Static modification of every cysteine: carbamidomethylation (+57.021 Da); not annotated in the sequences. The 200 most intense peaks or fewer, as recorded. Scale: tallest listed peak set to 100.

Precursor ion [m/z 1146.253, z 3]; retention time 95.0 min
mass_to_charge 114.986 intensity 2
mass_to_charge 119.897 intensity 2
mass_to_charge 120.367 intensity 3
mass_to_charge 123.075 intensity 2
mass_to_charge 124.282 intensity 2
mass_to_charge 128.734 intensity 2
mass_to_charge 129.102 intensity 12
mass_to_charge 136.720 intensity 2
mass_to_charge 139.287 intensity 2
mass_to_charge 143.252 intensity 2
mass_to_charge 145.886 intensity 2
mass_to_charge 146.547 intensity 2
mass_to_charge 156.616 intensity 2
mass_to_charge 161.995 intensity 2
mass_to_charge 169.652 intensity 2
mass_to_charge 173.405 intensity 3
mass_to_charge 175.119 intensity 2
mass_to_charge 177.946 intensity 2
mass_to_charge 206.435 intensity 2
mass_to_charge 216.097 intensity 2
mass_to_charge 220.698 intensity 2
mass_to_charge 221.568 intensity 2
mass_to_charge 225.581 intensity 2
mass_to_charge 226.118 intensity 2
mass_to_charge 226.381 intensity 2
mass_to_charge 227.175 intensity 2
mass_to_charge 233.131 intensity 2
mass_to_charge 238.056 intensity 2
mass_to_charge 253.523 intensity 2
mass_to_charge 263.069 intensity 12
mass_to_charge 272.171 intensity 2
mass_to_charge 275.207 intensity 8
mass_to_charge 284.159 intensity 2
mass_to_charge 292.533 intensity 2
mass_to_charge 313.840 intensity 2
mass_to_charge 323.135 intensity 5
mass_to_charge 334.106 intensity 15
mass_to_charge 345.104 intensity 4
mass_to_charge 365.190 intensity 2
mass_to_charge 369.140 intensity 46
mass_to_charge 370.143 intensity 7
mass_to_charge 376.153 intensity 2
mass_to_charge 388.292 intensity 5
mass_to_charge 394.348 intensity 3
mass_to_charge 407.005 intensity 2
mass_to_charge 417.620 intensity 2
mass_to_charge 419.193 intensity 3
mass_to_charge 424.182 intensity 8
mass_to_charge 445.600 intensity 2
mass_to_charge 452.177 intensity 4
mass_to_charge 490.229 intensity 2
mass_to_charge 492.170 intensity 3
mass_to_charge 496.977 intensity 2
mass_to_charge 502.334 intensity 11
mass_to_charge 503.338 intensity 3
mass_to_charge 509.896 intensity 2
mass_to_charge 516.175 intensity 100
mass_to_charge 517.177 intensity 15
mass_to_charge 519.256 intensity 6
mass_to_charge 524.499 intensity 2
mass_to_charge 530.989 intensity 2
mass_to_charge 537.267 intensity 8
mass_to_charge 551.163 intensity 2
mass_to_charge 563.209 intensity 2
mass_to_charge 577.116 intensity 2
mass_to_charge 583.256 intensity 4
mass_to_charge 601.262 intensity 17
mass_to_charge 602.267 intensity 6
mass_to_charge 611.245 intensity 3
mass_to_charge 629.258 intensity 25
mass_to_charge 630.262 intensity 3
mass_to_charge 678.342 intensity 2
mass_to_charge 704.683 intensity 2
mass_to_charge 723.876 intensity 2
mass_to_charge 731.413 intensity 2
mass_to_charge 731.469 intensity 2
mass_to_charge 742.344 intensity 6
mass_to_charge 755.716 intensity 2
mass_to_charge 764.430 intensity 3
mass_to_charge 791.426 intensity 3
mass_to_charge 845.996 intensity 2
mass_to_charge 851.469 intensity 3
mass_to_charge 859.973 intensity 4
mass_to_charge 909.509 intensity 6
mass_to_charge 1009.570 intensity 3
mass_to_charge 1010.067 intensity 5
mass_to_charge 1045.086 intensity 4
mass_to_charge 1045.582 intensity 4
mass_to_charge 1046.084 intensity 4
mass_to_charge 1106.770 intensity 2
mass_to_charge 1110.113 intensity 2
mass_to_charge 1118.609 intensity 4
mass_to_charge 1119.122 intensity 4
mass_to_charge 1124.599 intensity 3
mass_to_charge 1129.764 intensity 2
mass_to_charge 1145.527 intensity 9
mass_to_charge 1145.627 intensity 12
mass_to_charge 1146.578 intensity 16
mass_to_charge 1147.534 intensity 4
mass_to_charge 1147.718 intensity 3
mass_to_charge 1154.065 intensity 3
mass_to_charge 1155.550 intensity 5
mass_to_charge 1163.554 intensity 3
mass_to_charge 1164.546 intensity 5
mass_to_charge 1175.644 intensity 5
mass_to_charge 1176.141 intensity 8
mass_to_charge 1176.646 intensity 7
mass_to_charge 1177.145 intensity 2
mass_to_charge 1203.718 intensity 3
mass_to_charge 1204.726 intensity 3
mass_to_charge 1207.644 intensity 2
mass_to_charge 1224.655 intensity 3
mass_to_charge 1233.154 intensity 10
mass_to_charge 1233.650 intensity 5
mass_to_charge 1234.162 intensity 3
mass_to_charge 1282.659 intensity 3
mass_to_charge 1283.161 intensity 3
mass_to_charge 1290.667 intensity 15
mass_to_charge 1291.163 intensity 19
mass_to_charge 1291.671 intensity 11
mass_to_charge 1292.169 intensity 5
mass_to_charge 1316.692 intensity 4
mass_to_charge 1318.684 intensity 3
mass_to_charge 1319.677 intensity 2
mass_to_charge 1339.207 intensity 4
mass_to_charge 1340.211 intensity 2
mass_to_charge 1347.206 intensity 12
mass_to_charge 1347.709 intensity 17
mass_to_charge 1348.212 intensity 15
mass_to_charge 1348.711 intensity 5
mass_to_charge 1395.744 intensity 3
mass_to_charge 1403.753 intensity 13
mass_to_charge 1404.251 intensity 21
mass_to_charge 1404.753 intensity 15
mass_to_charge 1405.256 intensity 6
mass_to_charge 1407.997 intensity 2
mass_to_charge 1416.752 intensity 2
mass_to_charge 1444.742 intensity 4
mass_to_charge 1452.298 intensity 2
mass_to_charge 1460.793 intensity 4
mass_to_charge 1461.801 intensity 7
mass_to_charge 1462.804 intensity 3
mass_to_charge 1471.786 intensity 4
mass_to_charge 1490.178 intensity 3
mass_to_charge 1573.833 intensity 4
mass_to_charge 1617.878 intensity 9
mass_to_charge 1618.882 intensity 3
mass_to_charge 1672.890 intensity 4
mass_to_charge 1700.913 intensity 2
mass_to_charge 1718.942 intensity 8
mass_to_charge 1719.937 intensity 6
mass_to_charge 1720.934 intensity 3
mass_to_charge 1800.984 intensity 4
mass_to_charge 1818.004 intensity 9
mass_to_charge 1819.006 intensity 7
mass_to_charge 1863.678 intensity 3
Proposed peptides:
- Q(deam)AADMILLDDNFASIVTGVEEGRLIFDNLKK: 80%
- QAADMILLDDNFASIVTGVEEGRLIFDNLKK at M+1: 10%
Observed mass: 3435.737 Da
Peak annotations for the leading candidate: 369.140 = b4-H2O; 1404.251 = y25 2+ iso1; 1291.163 = y23 2+ iso1; 1347.709 = y24 2+ iso1; 1348.212 = y24 2+ iso2; 1290.667 = y23 2+; 1404.753 = y25 2+ iso2; 1403.753 = y25 2+; 1347.206 = y24 2+; 129.102 = y1-H2O; 1291.671 = y23 2+ iso2; 502.334 = y4; 1233.154 = y22 2+; 1818.004 = y16; 1176.141 = y21 2+ iso1; 1718.942 = y15; 275.207 = y2; 370.143 = b4-H2O iso1; 1461.801 = y12; 1819.006 = y16 iso1; 1176.646 = y21 2+ iso2; 1719.937 = y15 iso1; 1405.256 = y25 2+ iso3; 909.509 = y16 2+; 1233.650 = y22 2+ iso1; 1292.169 = y23 2+ iso3; 1175.644 = y21 2+; 1348.711 = y24 2+ iso3; 388.292 = y3; 1010.067 = y18 2+ iso1; 1045.582 = y19 2+ iso1; 1800.984 = y16-NH3; 1046.084 = y19 2+ iso2; 859.973 = y15 2+; 1045.086 = y19 2+; 345.104 = int. DDN; 1118.609 = y20 2+; 1720.934 = y15 iso2; 1204.726 = y10 iso1; 1462.804 = y12 iso1; 764.430 = y6; 503.338 = y4 iso1; 1203.718 = y10; 492.170 = int. DDNF; 1234.162 = y22 2+ iso2; 1009.570 = y18 2+; 851.469 = y15-NH3 2+; 490.229 = int. IFDN; 1177.145 = y21 2+ iso3; 1110.113 = y20-NH3 2+; 731.413 = y12 2+

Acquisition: The sample derives from Homo sapiens. Protein digestion was performed with trypsin. Fragmented using HCD.